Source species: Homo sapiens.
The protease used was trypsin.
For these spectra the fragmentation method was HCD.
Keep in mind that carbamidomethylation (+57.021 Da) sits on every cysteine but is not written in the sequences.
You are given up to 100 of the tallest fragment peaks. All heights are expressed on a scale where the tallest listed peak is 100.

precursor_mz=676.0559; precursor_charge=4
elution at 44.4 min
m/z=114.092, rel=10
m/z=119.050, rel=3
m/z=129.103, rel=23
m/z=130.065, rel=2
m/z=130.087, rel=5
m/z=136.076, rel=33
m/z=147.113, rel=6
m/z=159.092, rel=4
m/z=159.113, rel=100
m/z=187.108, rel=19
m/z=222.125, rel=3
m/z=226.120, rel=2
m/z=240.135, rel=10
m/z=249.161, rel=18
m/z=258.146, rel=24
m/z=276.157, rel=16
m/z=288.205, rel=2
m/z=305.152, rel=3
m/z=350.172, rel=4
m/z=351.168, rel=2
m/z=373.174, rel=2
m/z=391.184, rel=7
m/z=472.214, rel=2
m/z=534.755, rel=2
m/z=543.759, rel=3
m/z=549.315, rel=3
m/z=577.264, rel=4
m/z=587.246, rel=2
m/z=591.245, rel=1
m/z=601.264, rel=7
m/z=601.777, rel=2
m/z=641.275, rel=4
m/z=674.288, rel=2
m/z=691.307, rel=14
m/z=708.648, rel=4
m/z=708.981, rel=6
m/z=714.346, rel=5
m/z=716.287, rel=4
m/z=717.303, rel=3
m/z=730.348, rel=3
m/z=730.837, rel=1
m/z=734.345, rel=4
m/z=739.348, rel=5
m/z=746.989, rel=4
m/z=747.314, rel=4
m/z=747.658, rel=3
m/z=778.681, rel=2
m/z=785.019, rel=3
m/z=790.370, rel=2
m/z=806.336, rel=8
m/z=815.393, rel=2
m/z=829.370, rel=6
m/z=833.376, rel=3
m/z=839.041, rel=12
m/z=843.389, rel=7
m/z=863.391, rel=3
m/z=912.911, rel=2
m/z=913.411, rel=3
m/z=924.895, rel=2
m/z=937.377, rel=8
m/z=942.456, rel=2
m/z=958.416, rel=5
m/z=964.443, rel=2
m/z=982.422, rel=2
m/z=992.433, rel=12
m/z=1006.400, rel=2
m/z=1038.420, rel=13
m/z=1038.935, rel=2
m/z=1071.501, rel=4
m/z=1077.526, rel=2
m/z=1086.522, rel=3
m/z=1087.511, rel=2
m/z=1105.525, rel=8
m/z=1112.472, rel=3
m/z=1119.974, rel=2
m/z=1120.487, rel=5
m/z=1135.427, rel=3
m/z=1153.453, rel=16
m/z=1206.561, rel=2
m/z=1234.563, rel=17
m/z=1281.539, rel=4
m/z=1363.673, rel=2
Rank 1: SVYIDARDEELEKDTMDNWDEK (confident, 99%)
Molecular formula: C114H173N29O45S; Calculated mass: 2700.1861 Da; Matched intensity: 61%; Bonds covered: 14 of 21; Taxon: Homo sapiens; Neutral mass: 2700.194 Da; Order taken from the database: S1-V2, A6-E12
Identified fragments: a2 (159.113) | imm. Y (136.076) | y2-H2O (258.146) | y1-H2O (129.103) | b2 (187.108) | y9 (1153.453) | y2 (276.157) | y5 (691.307) | y8 (1038.420) | y20^3+ (839.041) | y6 (806.336) | y7 (937.377) | y3 (391.184) | b18^3+ (708.981) | y1 (147.113) | y1-NH3 (130.087) | y4 (577.264) | y10^2+ (641.275) | y18^3+ (746.989) | imm. W (159.092) | y17^3+ (708.648) | b3 (350.172) | y10 (1281.539) | y3-H2O (373.174) | ARDE internal (472.214) | y18^2+ (1119.974)